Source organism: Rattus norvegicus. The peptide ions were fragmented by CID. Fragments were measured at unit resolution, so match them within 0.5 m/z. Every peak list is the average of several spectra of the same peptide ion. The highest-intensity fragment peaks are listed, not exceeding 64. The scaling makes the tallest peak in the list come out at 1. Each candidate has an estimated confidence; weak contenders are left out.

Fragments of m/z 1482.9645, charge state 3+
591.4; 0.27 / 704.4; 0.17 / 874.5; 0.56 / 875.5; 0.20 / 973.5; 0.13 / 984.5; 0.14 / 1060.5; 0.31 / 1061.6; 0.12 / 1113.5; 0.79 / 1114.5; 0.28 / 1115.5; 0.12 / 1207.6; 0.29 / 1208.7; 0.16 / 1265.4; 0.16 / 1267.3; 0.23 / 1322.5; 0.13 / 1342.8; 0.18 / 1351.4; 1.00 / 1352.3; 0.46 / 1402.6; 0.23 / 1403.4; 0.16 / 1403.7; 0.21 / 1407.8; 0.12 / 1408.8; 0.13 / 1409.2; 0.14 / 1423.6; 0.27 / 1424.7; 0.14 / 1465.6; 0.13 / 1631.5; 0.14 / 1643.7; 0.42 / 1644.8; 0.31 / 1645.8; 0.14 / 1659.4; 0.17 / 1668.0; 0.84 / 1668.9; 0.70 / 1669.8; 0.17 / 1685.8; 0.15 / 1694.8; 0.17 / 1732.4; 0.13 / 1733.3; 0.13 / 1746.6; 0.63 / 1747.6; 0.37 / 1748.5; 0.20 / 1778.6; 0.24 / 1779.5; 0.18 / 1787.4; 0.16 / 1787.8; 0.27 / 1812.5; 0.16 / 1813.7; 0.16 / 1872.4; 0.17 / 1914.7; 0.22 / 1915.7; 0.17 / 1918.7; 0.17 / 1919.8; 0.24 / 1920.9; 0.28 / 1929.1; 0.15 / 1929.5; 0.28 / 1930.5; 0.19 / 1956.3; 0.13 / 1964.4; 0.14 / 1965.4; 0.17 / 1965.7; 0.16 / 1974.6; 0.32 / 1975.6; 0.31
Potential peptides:
#1 DIRDPNLC(+57.02)EPC(+57.02)TC(+57.02)DPAGSENGGIC(+57.02)DGYTDFSVGLIAGQC(+57.02)R (0.90)
PTMs: carbamidomethylation on C8, carbamidomethylation on C11, carbamidomethylation on C13, carbamidomethylation on C24 and carbamidomethylation on C39 | Calculated monoisotopic mass: 4445.8716 Da | Share of listed intensity explained: 62% | Backbone bonds with an ion: 18 of 39
Ion assignments: {"704.4": "y6", "874.5": "y8 +GL", "973.5": "y9 +V", "1060.5": "y10 +S", "1207.6": "y11 +F", "1322.5": "y12 +D", "1423.6": "y13 +T", "1643.7": "y15 +GY", "1918.7": "y17 +C(+57.02)D", "1267.3": "y24++", "1351.4": "y26++ +PA", "1408.8": "y27++ +D", "1668.0": "y31++", "1732.4": "y32++ +E", "1812.5": "y33++ +C(+57.02)", "1974.6": "y36++ +PNL", "984.5": "b8", "1113.5": "b9 +E", "1631.5": "b13", "1746.6": "b14 +D", "1914.7": "b16 +PA", "1265.4": "b23++", "1402.6": "b25++ +C(+57.02)D", "1787.4": "b32++", "1872.4": "b34++ +GL", "1929.1": "b35++ +I", "1964.4": "b36++ +A", "1919.8": "b35-H2O++", "875.5": "y8 isotope", "1061.6": "y10 isotope", "1114.5": "b9 isotope", "1424.7": "y13 isotope", "1644.8": "y15 isotope", "1747.6": "b14 isotope", "1915.7": "b16 isotope"}